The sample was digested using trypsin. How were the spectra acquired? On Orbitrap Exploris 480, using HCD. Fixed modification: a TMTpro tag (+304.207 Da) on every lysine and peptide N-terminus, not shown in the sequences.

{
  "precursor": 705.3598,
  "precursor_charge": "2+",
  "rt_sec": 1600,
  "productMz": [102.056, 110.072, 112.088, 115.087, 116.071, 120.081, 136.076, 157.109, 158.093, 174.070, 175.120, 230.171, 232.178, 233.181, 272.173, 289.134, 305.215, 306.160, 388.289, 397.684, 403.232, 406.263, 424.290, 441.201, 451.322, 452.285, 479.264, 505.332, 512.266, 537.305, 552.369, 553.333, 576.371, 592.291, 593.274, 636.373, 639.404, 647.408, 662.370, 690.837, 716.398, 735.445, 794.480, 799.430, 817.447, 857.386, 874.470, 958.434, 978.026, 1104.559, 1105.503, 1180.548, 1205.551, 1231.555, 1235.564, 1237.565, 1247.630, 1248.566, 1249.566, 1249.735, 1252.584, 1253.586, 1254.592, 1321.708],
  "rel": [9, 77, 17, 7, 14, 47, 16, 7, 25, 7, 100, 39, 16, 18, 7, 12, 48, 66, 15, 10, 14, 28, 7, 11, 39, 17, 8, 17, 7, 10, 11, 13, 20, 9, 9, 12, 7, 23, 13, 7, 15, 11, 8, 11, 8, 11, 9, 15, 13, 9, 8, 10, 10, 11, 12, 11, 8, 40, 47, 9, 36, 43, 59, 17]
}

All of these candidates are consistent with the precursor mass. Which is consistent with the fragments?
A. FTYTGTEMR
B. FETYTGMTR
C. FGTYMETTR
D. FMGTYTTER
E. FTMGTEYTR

A
Matches among the b and y ions: 11 for A, 3 for B, 3 for C, 3 for D and 5 for E.

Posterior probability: 99%
Assignments: 175.120 -> y1 | 306.160 -> y2 | 305.215 -> cleaved tag | 120.081 -> Imm-F | 158.093 -> y1-NH3 | 452.285 -> b1 | 112.088 -> Imm-R-NH3 | 136.076 -> Imm-Y | 958.434 -> y8 | 716.398 -> b3 | 553.333 -> b2 | 289.134 -> y2-NH3 | 799.430 -> b4-H2O | 857.386 -> y7 | 102.056 -> Imm-E | 593.274 -> y5 | 1104.559 -> b7 | 874.470 -> b5 | 817.447 -> b4 | 157.109 -> y1-H2O | 424.290 -> a1
Looks chimeric with: TVAAFGGENKEVER, charge 3, m/z 705.73; its peaks: 403.232 -> y3 | 505.332 -> b2 | 576.371 -> b3 | 647.408 -> b4 | 794.480 -> b5 | 1321.708 -> y9